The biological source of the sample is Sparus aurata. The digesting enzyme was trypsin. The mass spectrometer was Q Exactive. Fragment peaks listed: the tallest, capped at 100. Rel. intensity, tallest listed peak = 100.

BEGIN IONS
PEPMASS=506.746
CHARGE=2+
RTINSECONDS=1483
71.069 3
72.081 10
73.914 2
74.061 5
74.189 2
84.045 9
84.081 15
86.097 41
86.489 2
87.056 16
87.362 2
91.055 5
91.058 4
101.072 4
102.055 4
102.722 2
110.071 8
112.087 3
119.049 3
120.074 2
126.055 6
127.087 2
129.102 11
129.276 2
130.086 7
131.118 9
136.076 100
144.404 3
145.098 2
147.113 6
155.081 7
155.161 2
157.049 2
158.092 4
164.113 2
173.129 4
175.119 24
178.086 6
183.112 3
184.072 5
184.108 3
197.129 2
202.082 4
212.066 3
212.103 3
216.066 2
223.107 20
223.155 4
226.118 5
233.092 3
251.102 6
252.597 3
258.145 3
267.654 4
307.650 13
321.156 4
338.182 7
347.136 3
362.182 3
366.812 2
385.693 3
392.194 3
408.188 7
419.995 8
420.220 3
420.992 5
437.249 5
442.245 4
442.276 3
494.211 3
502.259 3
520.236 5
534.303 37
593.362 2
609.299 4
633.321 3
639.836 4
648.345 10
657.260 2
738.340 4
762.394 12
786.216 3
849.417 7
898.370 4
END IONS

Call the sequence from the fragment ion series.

With a charge of 2+, the precursor at m/z 506.746 amounts to 1011.477 Da as a neutral molecule.

The y ladder begins at 19.018 (water plus a proton) and is read from the C-terminus:
y1 175.119: +156.101 = R
y2 338.182: +163.063 = Y
y3 437.249: +99.067 = V
y4 534.303: +97.054 = P
y5 648.345: +114.042 = N
y6 762.394: +114.049 = N
y7 849.417: +87.023 = S
From: last y ion; to: whole peptide (MH+); difference: 163.07 = Y

Calculated mass 1011.477 Da; matched peptide YSNNPVYR.

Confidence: firm, 99%
Peak assignments:
136.076	immonium Y
534.303	y4
175.119	y1
223.107	a2
87.056	immonium N
762.394	y6
72.081	immonium V
648.345	y5
338.182	y2
849.417	y7
251.102	b2
184.072	internal-SN-H2O
437.249	y3
321.156	y2-NH3
267.654	y4++
158.092	y1-NH3
202.082	internal-SN
420.220	y3-NH3
112.087	immonium R-NH3
184.108	internal-NP-CO
347.136	b3-H2O
212.103	internal-NP
233.092	b2-H2O
197.129	internal-PV